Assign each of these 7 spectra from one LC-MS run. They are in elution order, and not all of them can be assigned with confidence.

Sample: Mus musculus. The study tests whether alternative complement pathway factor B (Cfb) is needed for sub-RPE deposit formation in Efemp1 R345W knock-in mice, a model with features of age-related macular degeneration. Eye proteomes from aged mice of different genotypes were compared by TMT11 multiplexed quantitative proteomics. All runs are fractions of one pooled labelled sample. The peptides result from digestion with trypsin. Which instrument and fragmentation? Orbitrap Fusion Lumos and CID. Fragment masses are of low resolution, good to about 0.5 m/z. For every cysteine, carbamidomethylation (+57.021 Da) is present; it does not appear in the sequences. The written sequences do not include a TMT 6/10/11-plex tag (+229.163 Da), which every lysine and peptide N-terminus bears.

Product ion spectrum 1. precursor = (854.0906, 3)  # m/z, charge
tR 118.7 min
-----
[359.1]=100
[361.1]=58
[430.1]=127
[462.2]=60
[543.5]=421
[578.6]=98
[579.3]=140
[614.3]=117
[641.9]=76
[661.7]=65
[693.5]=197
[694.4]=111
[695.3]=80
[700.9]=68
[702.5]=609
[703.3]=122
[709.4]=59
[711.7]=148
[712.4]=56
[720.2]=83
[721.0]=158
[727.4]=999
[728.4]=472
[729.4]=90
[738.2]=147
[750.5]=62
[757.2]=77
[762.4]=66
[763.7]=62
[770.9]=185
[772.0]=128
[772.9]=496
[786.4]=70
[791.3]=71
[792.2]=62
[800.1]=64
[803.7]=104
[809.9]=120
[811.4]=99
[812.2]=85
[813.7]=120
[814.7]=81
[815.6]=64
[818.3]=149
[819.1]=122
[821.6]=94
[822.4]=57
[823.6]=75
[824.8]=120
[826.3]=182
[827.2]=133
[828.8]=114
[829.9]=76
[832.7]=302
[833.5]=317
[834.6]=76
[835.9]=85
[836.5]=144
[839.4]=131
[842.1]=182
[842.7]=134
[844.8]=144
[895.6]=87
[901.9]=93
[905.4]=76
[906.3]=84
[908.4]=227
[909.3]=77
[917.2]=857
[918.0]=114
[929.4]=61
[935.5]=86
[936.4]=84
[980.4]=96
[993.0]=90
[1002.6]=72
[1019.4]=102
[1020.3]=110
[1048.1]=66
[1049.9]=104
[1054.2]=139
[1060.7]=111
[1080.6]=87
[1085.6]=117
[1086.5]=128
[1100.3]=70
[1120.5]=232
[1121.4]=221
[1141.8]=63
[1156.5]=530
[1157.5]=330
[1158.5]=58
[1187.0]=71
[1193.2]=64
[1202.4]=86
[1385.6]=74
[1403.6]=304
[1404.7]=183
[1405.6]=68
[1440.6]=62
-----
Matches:
1. TGPEIPNM[+15.9949]APSVTNNTDLTDAR as its M+1 isotope - more likely than not, 70%
2. TGPEIP[+15.9949]NMAPSVTNNTDLTDAR as its M+1 isotope - less likely, 25%
Same sequence; the site is what is uncertain.
Protein match: Golgin subfamily A member 1 (Golga1, Q9CW79)
Peaks accounted for under the best match: 361.1 is y3; 462.2 is y4; 543.5 is b8^2; 614.3 is b4; 702.5 is y13^2; 709.4 is b5-H2O; 727.4 is b5; 728.4 is b5 13C; 738.2 is y14^2; 770.9 is b13^2; 791.3 is y7; 811.4 is y15^2; 819.1 is b14-H2O^2; 905.4 is y8; 917.2 is y17^2; 935.5 is b16^2; 993.0 is b17^2; 1019.4 is y9; 1049.9 is b18^2; 1085.6 is b8; 1086.5 is y20^2; 1120.5 is y10; 1156.5 is b9; 1193.2 is b21^2; 1385.6 is y13-H2O; 1403.6 is y13; 1404.7 is y13 13C

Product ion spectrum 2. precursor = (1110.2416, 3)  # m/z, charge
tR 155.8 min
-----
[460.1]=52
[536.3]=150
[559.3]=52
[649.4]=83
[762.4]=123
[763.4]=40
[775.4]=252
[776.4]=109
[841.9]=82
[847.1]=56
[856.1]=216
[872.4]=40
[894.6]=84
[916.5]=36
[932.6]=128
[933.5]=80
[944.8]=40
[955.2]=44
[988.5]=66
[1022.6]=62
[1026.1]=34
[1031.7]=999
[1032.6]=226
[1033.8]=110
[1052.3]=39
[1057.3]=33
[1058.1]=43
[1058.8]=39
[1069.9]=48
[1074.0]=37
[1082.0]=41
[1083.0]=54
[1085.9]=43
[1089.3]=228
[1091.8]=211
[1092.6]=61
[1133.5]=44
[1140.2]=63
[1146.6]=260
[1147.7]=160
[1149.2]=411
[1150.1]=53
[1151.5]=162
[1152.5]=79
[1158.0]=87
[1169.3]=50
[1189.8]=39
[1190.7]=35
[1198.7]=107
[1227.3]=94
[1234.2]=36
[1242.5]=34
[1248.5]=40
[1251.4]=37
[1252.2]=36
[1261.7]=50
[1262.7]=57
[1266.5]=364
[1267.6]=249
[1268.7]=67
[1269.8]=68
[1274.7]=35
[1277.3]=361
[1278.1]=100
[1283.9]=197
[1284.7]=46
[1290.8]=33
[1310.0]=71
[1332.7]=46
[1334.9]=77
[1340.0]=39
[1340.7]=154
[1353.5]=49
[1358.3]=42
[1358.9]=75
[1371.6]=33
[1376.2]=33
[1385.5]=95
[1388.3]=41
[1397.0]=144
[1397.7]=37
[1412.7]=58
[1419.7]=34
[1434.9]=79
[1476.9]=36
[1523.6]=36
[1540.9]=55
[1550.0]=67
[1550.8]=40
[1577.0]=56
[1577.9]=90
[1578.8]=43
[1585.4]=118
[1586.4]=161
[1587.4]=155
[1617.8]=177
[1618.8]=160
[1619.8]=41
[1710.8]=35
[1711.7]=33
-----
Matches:
1. TEVTDSSSDDSKPTSADDVGILICK as its M+1 isotope - almost certain, 99%
Theoretical neutral mass: 3326.7008 Da | Protein match: Bromodomain PHD finger transcription factor (Bptf, A2A654)
Peaks accounted for: 536.3 is y2; 559.3 is b3; 649.4 is y3; 762.4 is y4; 763.4 is y4 13C; 775.4 is b5; 776.4 is b5 13C; 856.1 is b12^2; 932.6 is y6; 933.5 is y6 13C; 1031.7 is y7 or y15^2; 1089.3 is y16^2; 1091.8 is b17^2; 1133.5 is b9-H2O; 1146.6 is y8; 1147.7 is y8 13C; 1149.2 is b18^2; 1151.5 is b9; 1152.5 is b9 13C; 1198.7 is b19^2; 1227.3 is b20^2; 1248.5 is b10-H2O; 1261.7 is y9; 1266.5 is b10; 1267.6 is b10 13C; 1277.3 is y20^2; 1283.9 is b21^2; 1332.7 is y10; 1334.9 is y21^2; 1353.5 is b11; 1385.5 is y22^2; 1397.0 is b23^2; 1419.7 is y11; 1434.9 is y23^2; 1617.8 is y13; 1618.8 is y13 13C; 1710.8 is b12; 1711.7 is b12 13C

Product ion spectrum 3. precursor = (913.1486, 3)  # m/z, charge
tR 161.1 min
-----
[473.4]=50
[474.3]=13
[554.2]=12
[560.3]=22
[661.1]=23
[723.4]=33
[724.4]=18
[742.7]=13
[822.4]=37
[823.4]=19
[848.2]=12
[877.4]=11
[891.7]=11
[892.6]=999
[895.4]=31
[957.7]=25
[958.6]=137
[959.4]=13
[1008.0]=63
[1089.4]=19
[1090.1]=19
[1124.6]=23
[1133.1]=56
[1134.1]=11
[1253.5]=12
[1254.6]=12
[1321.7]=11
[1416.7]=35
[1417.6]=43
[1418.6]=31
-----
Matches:
1. QPVSTYNSFYPTSNVVYSPK as its M+1 isotope - about even, 40%
2. QPVSTYNSFYPTSN[+0.9840]VVYSPK - less likely, 30%
3. QPVSTYN[+0.9840]SFYPTSNVVYSPK - less likely, 15%
The extra dalton could be deamidation or an isotope peak.
Protein match: Keratin-associated protein 15-1 (Krtap15-1, Q9QZU5)
Peaks accounted for under the best match: 473.4 is y2; 474.3 is y2 13C; 560.3 is y3; 661.1 is y10^2; 723.4 is y4; 822.4 is y5; 823.4 is y5 13C; 1416.7 is b10

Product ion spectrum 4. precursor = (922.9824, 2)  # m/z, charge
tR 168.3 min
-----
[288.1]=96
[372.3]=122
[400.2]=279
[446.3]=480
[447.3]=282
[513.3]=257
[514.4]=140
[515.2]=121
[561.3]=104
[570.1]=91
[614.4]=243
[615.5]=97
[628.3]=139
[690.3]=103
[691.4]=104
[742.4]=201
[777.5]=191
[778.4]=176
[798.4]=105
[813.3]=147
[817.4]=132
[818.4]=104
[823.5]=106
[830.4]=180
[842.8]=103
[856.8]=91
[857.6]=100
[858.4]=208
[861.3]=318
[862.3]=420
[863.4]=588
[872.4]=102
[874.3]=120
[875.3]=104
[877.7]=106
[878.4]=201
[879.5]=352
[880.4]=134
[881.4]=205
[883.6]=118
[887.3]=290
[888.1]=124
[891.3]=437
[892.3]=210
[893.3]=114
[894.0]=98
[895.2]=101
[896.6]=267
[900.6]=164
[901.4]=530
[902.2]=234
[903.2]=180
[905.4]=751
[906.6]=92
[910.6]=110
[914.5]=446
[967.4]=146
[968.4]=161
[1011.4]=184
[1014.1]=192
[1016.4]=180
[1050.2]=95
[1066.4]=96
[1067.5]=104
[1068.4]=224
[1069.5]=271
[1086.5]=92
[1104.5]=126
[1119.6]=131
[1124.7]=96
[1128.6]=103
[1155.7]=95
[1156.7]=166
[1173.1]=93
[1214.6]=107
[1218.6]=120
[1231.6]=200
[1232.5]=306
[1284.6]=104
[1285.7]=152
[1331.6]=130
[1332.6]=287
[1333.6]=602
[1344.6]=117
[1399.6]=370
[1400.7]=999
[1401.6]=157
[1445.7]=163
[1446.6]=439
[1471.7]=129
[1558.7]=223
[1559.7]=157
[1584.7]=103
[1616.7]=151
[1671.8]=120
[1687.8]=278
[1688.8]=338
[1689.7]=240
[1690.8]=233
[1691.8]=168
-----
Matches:
1. GLLTYTSW[+3.9949]EDALSR - highly likely, 90%
Theoretical neutral mass: 1843.9519 Da | Protein match: NADH-ubiquinone oxidoreductase 75 kDa subunit, mitochondrial (Ndufs1, Q91VD9)
Peaks accounted for: 372.3 is a2; 400.2 is b2; 446.3 is y4; 513.3 is b3; 561.3 is y5; 614.4 is b4; 615.5 is b4 13C; 690.3 is y6; 777.5 is b5; 863.4 is y7-NH3; 878.4 is b6; 880.4 is y7; 967.4 is y8; 1068.4 is y9; 1231.6 is y10; 1284.6 is b9; 1332.6 is y11; 1399.6 is b10; 1445.7 is y12; 1558.7 is y13; 1559.7 is y13 13C

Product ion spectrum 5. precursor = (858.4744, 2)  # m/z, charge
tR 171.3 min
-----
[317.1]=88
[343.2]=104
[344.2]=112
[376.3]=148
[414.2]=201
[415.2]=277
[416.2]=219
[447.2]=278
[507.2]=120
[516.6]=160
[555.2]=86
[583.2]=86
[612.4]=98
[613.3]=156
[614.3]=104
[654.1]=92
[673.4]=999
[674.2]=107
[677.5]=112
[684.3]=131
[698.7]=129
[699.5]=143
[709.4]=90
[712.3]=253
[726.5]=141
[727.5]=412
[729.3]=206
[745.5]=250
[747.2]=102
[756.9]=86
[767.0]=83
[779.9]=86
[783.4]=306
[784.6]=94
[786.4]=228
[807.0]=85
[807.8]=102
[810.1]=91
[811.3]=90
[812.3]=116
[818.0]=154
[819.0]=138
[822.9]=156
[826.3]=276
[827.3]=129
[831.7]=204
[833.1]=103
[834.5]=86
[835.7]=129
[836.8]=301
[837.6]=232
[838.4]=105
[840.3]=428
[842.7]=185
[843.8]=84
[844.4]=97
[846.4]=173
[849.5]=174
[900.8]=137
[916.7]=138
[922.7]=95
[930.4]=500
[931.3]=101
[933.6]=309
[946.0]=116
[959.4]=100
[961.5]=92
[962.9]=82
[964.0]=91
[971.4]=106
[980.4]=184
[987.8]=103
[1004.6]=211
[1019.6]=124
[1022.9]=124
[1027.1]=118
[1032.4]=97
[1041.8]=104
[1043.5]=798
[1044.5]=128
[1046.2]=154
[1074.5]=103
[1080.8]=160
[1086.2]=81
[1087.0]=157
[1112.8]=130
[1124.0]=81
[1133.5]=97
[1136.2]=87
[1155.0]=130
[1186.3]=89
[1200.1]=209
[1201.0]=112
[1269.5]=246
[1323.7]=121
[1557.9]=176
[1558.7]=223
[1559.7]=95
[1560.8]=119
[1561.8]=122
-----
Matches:
1. YW[+3.9949]EAFLPEAK - highly likely, 90%
Theoretical neutral mass: 1714.9336 Da
Peaks accounted for: 376.3 is y1; 447.2 is y2; 555.2 is a2; 583.2 is b2; 673.4 is y4; 674.2 is y4 13C; 684.3 is a3; 712.3 is b3; 783.4 is b4; 786.4 is y5; 849.5 is precursor-H2O^2; 930.4 is b5; 931.3 is b5 13C; 933.6 is y6; 1004.6 is y7; 1043.5 is b6; 1044.5 is b6 13C; 1133.5 is y8; 1269.5 is b8; 1323.7 is y9

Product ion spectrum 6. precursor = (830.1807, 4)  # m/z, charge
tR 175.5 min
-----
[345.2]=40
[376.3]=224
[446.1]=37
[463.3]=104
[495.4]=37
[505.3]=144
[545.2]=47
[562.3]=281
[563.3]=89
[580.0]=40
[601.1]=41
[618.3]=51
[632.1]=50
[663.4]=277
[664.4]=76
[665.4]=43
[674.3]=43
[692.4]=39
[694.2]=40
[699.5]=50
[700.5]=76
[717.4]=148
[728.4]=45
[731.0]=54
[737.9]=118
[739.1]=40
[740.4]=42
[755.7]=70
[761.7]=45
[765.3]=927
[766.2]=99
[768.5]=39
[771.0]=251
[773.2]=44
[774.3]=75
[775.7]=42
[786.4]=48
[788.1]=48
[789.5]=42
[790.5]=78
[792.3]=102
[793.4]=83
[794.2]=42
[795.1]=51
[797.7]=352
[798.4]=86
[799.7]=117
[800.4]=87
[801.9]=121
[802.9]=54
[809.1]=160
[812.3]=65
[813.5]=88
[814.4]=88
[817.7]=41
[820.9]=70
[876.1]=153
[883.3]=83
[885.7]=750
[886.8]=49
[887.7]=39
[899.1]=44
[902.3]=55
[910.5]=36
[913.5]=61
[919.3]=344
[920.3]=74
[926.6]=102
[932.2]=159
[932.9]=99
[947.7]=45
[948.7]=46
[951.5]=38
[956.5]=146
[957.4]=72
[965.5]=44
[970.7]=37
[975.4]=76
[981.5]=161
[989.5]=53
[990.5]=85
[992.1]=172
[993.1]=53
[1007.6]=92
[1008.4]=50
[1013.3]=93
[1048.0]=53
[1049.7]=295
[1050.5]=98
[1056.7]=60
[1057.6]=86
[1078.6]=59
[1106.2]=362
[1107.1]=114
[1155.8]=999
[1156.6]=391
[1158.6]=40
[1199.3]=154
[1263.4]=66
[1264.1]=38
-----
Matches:
1. LIQSEEINDTHIQTMDLVSQETGEK as its M+1 isotope - almost certain, 99%
Theoretical neutral mass: 3315.6910 Da | Protein match: STE20-like serine/threonine-protein kinase (Slk, O54988)
Peaks accounted for: 376.3 is y1; 505.3 is y2; 562.3 is y3; 563.3 is y3 13C; 663.4 is y4; 664.4 is y4 13C; 792.3 is y5; 800.4 is b5; 876.1 is b13^2; 926.6 is b14^2; 989.5 is y7-H2O; 990.5 is y7-NH3; 992.1 is b15^2; 1007.6 is y7; 1049.7 is b16^2; 1106.2 is b17^2; 1155.8 is b18^2; 1199.3 is b19^2

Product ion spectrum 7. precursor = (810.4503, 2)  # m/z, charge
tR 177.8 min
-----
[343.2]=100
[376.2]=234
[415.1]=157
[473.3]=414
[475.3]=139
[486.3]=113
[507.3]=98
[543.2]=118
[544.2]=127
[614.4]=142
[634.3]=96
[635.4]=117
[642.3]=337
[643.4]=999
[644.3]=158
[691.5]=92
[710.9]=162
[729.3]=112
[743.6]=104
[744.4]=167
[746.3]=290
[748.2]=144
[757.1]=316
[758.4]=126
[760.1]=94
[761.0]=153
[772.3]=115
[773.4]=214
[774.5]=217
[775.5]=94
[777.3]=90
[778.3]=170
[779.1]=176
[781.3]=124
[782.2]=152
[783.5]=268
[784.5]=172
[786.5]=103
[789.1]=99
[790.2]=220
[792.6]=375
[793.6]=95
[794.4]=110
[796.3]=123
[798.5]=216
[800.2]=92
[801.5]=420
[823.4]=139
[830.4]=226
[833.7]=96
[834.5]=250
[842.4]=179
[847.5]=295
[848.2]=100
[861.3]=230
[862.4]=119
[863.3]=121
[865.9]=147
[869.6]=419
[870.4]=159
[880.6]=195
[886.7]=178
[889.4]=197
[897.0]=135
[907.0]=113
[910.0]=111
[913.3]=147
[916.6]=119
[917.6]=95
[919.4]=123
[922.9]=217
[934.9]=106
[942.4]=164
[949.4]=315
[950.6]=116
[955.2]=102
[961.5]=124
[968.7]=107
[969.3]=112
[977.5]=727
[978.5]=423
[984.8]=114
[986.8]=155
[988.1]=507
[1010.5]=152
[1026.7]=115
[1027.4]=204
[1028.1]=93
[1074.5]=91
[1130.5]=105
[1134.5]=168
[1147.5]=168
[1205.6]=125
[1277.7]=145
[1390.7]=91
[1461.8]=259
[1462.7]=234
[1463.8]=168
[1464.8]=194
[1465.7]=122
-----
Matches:
1. GQAGVMGFP[+15.9949]GPK - more likely than not, 70%
2. something else - less likely, 30%
Peaks accounted for: 376.2 is y1; 415.1 is b2; 473.3 is y2; 486.3 is b3; 543.2 is b4; 614.4 is a5; 642.3 is b5; 643.4 is y4; 644.3 is y4 13C; 773.4 is b6; 801.5 is precursor-H2O^2; 830.4 is b7; 847.5 is y6; 961.5 is y7-NH3; 977.5 is b8; 978.5 is y7; 1134.5 is y9; 1147.5 is b10; 1205.6 is y10